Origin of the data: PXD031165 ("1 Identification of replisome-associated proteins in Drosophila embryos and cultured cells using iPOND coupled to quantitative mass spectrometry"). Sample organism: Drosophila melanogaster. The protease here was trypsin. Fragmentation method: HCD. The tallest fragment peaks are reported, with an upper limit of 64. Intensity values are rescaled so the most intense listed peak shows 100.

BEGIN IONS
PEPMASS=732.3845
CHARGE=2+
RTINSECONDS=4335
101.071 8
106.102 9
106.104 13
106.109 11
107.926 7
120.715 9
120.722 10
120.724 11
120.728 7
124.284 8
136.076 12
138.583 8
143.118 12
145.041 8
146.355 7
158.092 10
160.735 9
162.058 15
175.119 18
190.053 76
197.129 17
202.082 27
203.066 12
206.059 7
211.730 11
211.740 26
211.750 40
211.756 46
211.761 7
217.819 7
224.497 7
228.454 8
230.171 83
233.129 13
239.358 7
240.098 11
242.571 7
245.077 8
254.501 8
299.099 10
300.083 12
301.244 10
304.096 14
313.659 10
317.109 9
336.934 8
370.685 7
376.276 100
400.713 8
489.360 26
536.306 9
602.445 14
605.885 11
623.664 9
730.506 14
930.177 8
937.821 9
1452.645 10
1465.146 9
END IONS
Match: (ac)-M(ox)NSDEVQLIK(tmt)
Reliability: 0.99
PTMs: acetylation on the N-terminus, oxidation on M1 and a TMT 6/10/11-plex tag on K10
Monoisotopic mass: 1462.7540 Da
Backbone bonds with an ion: 6 of 9
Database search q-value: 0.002
Protein's organism: Drosophila melanogaster
Order not fixed by the main ion series: S3-V6
Identified fragments:
101.071	imm(Q)
162.058	a1
190.053	b1
230.171	intact tag
240.098	b2-64
299.099	int(NSD-18)
304.096	b2
317.109	int(NSD)
376.276	y1
489.360	y2
602.445	y3
730.506	y4